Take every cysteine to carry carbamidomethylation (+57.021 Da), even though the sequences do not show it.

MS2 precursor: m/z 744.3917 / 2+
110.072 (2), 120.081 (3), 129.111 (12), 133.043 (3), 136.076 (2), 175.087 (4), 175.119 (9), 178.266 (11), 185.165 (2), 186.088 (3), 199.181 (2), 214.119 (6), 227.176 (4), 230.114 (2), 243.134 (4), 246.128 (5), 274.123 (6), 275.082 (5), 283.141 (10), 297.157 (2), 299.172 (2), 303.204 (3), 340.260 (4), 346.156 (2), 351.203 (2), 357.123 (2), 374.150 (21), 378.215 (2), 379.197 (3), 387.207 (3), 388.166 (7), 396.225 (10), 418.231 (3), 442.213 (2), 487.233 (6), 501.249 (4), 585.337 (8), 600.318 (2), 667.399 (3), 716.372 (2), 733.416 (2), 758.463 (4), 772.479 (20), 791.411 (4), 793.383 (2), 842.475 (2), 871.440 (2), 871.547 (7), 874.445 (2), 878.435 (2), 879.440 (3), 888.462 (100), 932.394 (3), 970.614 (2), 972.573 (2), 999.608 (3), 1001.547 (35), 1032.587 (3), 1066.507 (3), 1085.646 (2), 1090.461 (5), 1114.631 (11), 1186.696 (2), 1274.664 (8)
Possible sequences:
1) VNCILPGMVVTER: near certain, 99%
Chemical formula: C63H110N18O19S2
Calculated monoisotopic mass: 1486.7636 Da
Precursor mass error: +3.5 ppm
Neutral mass: 1486.769 Da
Order not shown by the fragments: V1-N2, G7-E12
Assignments: C(cam) immonium at 133.04; y1 at 175.12; internal IL-28 at 199.18; b2 at 214.12; internal IL at 227.18; internal CI-28 at 246.13; internal CI at 274.12; internal NC at 275.08; a3 at 346.16; b3-17 at 357.12; b3 at 374.15; y7-18^2 at 387.21; internal NCI at 388.17; b4 at 487.23; internal NCIL at 501.25; y5-18 at 585.34; b5 at 600.32; y6-18 at 716.37; y7 at 791.41; y8-17 at 871.44; y8 at 888.46; y9 at 1001.55; y10 at 1114.63; y11 at 1274.66

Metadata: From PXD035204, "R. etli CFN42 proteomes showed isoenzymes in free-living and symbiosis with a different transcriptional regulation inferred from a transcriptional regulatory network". Taxonomy: Rhizobium etli CFN 42. The protease used was trypsin. Note that the data were acquired on LTQ with HCD fragmentation.